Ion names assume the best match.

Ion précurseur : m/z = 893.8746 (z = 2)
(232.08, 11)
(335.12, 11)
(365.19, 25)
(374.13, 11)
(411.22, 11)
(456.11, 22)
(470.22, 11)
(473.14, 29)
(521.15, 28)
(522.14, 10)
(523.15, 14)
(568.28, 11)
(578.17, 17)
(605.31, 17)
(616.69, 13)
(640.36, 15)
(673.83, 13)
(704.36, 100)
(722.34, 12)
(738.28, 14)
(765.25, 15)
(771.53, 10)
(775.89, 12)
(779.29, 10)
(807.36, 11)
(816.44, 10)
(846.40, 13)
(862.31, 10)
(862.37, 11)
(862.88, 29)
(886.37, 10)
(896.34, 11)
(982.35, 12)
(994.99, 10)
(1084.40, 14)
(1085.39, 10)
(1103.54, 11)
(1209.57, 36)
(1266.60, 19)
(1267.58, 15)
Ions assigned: 365.19 is y3 +AM[Oxidation]K; 704.36 is y6 +PLE; 1209.57 is y11; 1266.60 is y12 +G; 521.15 is b4; 578.17 is b5 +G; 982.35 is b9
Sequences that fit:
- C[Propionamide]GN[Deamidated]C[Propionamide]GPGYSTPLEAM[Oxidation]K 0.65
- something unlisted 0.35
Observed mass: 1785.735 Da

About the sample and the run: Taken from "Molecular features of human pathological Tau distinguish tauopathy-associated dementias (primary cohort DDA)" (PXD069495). Species: Homo sapiens. Experimental condition: material: cerebral cortex; clinical group: chronic traumatic encephalopathy; extract: sarkosyl-insoluble fraction. For digestion, trypsin was used. The data come from timsTOF Pro.